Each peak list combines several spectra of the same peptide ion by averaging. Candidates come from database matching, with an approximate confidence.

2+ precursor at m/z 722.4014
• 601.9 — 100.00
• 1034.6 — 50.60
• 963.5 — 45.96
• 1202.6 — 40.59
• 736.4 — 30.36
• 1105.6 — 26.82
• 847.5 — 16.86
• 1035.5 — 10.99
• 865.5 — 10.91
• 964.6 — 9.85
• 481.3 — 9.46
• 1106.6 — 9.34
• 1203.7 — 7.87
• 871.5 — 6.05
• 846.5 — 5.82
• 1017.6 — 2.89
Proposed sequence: IGAPAAVQIQYQGK
Reliability: 90%
Calculated monoisotopic mass: 1442.7882 Da; Intensity explained: 96%; Cleavages seen: 5 of 13; Protein: Cytoskeleton protein RodZ (rodZ, P27434)
Annotated peaks: 481.3 b6, 601.9 y11^2, 736.4 y6, 846.5 y7-H2O, 847.5 y7-NH3, 963.5 y8, 964.6 y8 13C, 1017.6 y9-NH3, 1034.6 y9, 1035.5 y9 13C, 1105.6 y10, 1106.6 y10 13C, 1202.6 y11, 1203.7 y11 13C

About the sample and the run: The sample comes from Escherichia coli. Precursors were fragmented using HCD. Fragment masses are of low resolution, good to about 0.5 m/z.